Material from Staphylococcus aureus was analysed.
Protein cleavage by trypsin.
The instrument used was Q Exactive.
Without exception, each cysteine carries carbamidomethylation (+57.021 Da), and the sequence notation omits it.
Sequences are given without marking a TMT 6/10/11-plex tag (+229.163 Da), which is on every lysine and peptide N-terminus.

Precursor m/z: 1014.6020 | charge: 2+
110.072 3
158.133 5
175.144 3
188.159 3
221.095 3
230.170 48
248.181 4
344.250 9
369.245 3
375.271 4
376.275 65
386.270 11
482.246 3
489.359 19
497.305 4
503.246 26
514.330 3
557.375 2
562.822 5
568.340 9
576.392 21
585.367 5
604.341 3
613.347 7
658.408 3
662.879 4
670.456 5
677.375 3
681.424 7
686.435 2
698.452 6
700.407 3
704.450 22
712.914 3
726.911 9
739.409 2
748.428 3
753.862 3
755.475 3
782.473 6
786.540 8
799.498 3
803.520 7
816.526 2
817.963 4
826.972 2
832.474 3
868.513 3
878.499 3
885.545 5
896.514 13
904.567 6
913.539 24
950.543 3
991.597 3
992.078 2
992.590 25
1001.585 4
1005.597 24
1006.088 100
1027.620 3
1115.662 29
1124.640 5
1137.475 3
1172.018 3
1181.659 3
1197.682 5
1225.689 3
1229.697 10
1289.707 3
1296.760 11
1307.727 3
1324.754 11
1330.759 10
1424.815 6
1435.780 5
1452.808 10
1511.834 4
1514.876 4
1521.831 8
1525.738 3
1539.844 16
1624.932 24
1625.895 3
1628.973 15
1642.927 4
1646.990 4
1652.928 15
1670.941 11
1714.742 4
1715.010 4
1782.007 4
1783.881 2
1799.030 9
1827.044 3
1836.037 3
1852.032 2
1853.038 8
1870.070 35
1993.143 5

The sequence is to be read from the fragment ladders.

Converting the precursor at m/z 1014.6020 (2+) to neutral mass gives 2027.189 Da.

The y-ion series, read from the C-terminus, with a start of 19.018 (water plus a proton):
y1 376.275: +357.257 = K(+229.16)
y2 489.359: +113.084 = L/I
y3 576.392: +87.033 = S
y4 704.450: +128.058 = Q
y5 803.520: +99.070 = V
y6 904.567: +101.047 = T
y8 1115.662: +211.095 = a gap, perhaps N + P
y9 1229.697: +114.035 = N
y10 1330.759: +101.062 = T
y12 1514.876: +184.117 = a gap, perhaps A + L/I
y13 1642.927: +128.051 = Q
From the end of the y ladder to the whole peptide (MH+): 385.27 = R with the terminal +229.16

b-ion series, N-terminus onward, starting at 1.007 (a proton):
b1 386.270: +385.263 = R with the terminal +229.16
b2 514.330: +128.060 = Q
b3 585.367: +71.037 = A
b4 698.452: +113.085 = L/I
b5 799.498: +101.046 = T
b6 913.539: +114.041 = N
b8 1124.640: +211.101 = a gap, perhaps N + P
b9 1225.689: +101.049 = T
b10 1324.754: +99.065 = V
b11 1452.808: +128.054 = Q
b12 1539.844: +87.036 = S
b13 1652.928: +113.084 = L/I
(MH+ - H2O) less the final b ion: 357.26 = K(+229.16)

Result: RQALTN(211.101 Da)TVQSLK, incomplete where a mass is shown. L is written for L/I.

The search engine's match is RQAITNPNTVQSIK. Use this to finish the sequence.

PN weighs 211.096, for the gap of 211.101.
Peptide mass: 2027.189 Da (calculated).

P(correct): 0.99
Labelled peaks:
tag ion: 230.17
y1: 376.28
b1: 386.27
y2: 489.36
b2-NH3: 497.31
b2: 514.33
a3: 557.38
b8++: 562.82
b3-NH3: 568.34
y3: 576.39
b3: 585.37
b9-H2O++: 604.34
b9++: 613.35
b10++: 662.88
a4: 670.46
b4-NH3: 681.42
y4-H2O: 686.44
b4: 698.45
y4: 704.45
b11++: 726.91
b5-NH3: 782.47
b5: 799.50
y5: 803.52
b13-H2O++: 817.96
b13++: 826.97
a6: 885.55
b6-NH3: 896.51
y6: 904.57
b6: 913.54
b7-H2O: 992.59
y7-NH3: 1001.59
parent-H2O++: 1005.60
parent-NH3++: 1006.09
y8: 1115.66
b8: 1124.64
b9: 1225.69
y9: 1229.70
a10: 1296.76
b10-NH3: 1307.73
b10: 1324.75
y10: 1330.76
a11: 1424.82
b11-NH3: 1435.78
b11: 1452.81
y12: 1514.88
b12-H2O: 1521.83
b12: 1539.84
y13-H2O: 1624.93
y13-NH3: 1625.90
y13: 1642.93
b13: 1652.93